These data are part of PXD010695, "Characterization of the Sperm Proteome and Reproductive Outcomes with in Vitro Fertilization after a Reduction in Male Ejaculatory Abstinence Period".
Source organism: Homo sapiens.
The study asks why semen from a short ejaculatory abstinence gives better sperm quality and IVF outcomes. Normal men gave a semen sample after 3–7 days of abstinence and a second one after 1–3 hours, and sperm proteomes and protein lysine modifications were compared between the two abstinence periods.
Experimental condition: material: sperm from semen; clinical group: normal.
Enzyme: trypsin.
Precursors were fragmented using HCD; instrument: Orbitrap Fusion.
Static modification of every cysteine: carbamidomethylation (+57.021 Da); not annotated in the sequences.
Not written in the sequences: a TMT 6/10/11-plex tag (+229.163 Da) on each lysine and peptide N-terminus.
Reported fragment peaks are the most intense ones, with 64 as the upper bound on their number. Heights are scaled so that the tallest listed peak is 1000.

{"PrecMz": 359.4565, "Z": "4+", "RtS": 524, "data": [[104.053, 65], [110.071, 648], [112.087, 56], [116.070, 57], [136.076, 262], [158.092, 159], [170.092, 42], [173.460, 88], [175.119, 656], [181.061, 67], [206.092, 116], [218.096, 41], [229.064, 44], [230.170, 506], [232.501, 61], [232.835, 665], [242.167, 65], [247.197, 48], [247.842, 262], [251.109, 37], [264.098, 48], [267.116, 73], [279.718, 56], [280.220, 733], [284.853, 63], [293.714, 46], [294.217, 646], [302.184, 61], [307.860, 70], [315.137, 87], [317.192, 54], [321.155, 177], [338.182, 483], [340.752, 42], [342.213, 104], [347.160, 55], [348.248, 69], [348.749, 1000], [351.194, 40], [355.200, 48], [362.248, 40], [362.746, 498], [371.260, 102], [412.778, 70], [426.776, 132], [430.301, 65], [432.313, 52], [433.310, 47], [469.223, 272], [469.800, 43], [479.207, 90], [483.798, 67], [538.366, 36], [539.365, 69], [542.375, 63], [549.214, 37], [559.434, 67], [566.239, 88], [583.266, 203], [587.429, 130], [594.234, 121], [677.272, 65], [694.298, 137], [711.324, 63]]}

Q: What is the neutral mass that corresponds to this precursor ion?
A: (m/z − 1.00728) × 4 = 1433.797 Da.

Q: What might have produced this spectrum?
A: KHQNMYR (prob. 99%)

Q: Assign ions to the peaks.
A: immonium M at 104.053 | immonium H at 110.071 | immonium R-NH3 at 112.087 | immonium Y at 136.076 | y1-NH3 at 158.092 | y1 at 175.119 | whole tag at 230.170 | b2+++ at 242.167 | b3+++ at 284.853 | b1++ at 294.217 | y2-NH3 at 321.155 | y2 at 338.182 | p-NH3++++ at 355.200 | b2++ at 362.746 | b3++ at 426.776 | y3 at 469.223 | b4++ at 483.798 | a1 at 559.434 | y4-NH3 at 566.239 | y4 at 583.266 | b1 at 587.429 | y5-NH3 at 694.298 | y5 at 711.324

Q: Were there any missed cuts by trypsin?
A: 1 altogether: after K1.